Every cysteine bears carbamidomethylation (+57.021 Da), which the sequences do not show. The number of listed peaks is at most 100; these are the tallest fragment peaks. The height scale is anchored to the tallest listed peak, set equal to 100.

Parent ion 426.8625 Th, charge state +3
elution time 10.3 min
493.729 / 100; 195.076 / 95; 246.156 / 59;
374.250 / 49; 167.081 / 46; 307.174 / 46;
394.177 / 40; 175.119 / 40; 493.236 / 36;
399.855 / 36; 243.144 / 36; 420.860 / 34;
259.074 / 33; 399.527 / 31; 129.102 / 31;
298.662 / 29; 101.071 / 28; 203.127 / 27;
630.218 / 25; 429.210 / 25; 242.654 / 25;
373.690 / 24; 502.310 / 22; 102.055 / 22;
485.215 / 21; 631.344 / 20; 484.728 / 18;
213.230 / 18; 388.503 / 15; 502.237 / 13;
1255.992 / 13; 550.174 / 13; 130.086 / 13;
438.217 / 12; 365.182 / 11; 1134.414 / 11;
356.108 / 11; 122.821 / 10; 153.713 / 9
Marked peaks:
175.12	y1 +R
246.16	y2 +A
374.25	y3 +K
502.31	y4 +Q
631.34	y5 +E
373.69	y6 2+ +D
438.22	y7 2+ +E
502.24	y8 2+ +Q
243.14	y4-NH3 2+
307.17	y5-H2O 2+
365.18	y6-NH3 2+
429.21	y7-H2O 2+
493.24	y8-H2O 2+
493.73	y8-NH3 2+
259.07	b2-NH3
630.22	b5-H2O
101.07	a1
420.86	precursor-H2O 3+
102.06	imm. E
Putative IDs:
1. QM[Oxidation]QEDEQKAR (prob. 99%)
Chemical formula: C49H83N17O21S
Precursor error: -1.0 ppm
Share of listed intensity explained: 55%
Protein: Paralemmin-1 (Palm, Q9Z0P4)
Position in protein: 73-82
Precursor neutral mass: 1277.566 Da
Order taken from the database: Q1-M2

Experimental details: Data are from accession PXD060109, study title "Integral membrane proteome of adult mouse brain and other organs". The sample comes from Mus musculus. Protease used: trypsin.